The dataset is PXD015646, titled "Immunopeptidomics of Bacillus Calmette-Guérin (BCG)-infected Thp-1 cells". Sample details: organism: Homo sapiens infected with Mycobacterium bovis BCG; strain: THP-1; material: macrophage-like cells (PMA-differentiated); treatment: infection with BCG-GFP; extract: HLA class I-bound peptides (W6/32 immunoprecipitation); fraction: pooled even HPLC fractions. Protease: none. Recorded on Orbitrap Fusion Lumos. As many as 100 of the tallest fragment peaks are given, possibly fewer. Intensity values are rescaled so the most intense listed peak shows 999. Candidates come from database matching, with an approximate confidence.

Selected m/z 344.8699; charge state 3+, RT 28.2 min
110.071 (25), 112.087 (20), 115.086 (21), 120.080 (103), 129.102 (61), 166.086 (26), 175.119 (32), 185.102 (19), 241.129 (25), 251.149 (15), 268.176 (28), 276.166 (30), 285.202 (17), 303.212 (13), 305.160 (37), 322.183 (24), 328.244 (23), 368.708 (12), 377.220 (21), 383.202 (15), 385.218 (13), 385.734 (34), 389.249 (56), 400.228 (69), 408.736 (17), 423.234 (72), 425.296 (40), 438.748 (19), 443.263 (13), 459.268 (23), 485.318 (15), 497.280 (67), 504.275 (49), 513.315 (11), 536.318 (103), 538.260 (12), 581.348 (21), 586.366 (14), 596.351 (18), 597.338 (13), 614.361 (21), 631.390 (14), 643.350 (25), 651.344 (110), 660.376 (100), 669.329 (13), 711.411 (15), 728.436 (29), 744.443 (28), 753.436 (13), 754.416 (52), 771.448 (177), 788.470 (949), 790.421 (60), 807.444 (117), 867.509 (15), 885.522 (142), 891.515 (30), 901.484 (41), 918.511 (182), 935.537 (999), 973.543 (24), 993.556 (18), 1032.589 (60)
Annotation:
ion	m/z
y1	166.086
y2	322.183
y3	423.234
y4	536.318
y5	651.344
y6	807.444
y7	935.537
b4	497.280
b6	711.411
b7	867.509
y2-NH3	305.160
y6-NH3	790.421
y7-NH3	918.511
y7-H2O^2	459.268
p	1032.589
internal-KR	285.202
internal-RDL	385.218
internal-KRD	400.228
internal-KRDL	513.315
immonium R-NH3	112.087
immonium F	120.080
Best candidate: PKRDLTRF [0.99]
Modified residues: none | Formula: C46H77N15O12 | Calculated monoisotopic mass: 1031.5876 Da | Precursor error: +0.2 ppm | Bonds covered: 7 of 7 | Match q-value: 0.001 | Source protein: Large ribosomal subunit protein eL8 (RPL7A, P62424) | Neutral mass: 1031.588 Da | Stretches of unproven order: none